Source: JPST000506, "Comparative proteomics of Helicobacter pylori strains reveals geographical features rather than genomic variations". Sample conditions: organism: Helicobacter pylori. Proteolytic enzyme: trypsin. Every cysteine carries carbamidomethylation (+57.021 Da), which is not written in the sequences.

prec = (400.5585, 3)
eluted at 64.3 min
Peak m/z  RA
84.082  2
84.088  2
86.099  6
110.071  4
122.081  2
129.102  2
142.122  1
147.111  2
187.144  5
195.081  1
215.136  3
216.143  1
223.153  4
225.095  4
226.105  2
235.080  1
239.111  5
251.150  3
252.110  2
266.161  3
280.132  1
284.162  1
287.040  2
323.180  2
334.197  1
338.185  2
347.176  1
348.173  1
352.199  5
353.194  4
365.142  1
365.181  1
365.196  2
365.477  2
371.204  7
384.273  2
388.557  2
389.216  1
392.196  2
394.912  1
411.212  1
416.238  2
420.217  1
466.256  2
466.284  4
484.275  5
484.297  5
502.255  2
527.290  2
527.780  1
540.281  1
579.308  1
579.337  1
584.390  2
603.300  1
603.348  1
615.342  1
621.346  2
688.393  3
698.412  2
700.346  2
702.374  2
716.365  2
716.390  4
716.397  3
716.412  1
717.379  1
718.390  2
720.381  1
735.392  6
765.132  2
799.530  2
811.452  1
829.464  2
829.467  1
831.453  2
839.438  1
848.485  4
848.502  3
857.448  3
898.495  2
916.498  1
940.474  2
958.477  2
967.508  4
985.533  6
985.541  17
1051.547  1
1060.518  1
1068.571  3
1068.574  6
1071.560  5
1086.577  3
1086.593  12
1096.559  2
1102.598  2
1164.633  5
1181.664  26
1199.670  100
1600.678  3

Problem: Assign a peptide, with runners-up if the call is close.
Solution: LTHINHISHK (0.99)

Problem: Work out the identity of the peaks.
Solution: K-NH3 immonium at 84.082; L/I immonium at 86.099; H immonium at 110.071; y1-H2O at 129.102; y1 at 147.111; a2 at 187.144; b2 at 215.136; y2-H2O at 266.161; y2 at 284.162; b3-H2O at 334.197; internal HIS at 338.185; b3 at 352.199; y3-H2O at 353.194; internal HIN at 365.196; y3 at 371.204; y7-NH3(2+) at 416.238; y4-H2O at 466.284; y8-H2O(2+) at 484.275; y4 at 484.297; internal HINH at 502.255; b9(2+) at 527.290; b5 at 579.337; y5-H2O at 603.348; y5 at 621.346; a6 at 688.393; b6 at 716.390; y6-H2O at 717.379; y6 at 735.392; b7-H2O at 811.452; b7 at 829.467; y7-NH3 at 831.453; y7 at 848.485; b8-H2O at 898.495; b8 at 916.498; y8-H2O at 967.508; y8 at 985.533; y9-H2O at 1068.571; y9 at 1086.577; prec at 1199.670

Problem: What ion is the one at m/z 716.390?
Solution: The peak at m/z 716.390 belongs to b6, i.e. the first 6 residues (LTHINH), charge 1+.

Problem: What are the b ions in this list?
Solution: b2, b3, b5, b6, b7, b8 and b9.

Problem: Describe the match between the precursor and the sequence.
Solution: Error -2.8 ppm vs. calculated m/z 400.5596.

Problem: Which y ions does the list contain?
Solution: y1, y2, y3, y4, y5, y6, y7, y8 and y9.